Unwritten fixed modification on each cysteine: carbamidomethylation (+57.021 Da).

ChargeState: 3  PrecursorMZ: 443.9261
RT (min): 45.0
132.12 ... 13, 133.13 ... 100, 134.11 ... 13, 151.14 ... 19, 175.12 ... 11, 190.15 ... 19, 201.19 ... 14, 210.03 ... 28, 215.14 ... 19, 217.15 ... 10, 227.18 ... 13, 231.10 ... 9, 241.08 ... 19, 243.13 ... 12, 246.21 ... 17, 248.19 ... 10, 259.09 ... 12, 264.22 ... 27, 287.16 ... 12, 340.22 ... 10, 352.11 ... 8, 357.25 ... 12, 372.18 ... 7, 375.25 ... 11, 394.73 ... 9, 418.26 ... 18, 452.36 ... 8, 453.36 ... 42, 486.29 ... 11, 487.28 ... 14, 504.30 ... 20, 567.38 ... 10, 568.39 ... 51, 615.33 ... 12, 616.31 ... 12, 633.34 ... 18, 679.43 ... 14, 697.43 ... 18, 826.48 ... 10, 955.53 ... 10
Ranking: {"K(+4.03)LEEEEDGK(+4.03)LK(+4.03)": "99%"}
Mods: a SILAC label on K1, a SILAC label on K9 and a SILAC label on K11 | Mass error: -0.9 ppm | Intensity explained: 81% | Bond coverage: 8 of 10 | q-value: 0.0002 | Protein: DNA topoisomerase 1 (TOP1, P11387) | Residues the ladder does not order: K1-L2, G8-K9
Assignments:
133.13	y(1)-18
568.39	y(5)
453.36	y(4)
264.22	y(2)
504.30	b(4)
151.14	y(1)
241.08	int EE-18
215.14	int LE-28
190.15	int GK(+4.03)
418.26	int DGK(+4.03)L
697.43	y(6)
633.34	b(5)
246.21	b(2)
487.28	b(4)-17
679.43	y(6)-18
134.11	y(1)-17
227.18	y(4)^2+
357.25	b(3)-18
616.31	b(5)-17
259.09	int EE
243.13	int LE
615.33	b(5)-18
486.29	b(4)-18
375.25	b(3)
826.48	y(7)
955.53	y(8)
340.22	y(6)-18^2+
231.10	int EE-28
372.18	int LEE

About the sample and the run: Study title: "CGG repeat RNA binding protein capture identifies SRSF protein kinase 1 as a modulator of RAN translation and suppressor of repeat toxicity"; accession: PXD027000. Sample organism: Homo sapiens. The sample: strain: HEK293T; material: cells; extract: FLAG pull-down of PP7-tagged RNA. Enzymatic digestion was performed using trypsin. Fragmentation: HCD; instrument: Orbitrap Fusion.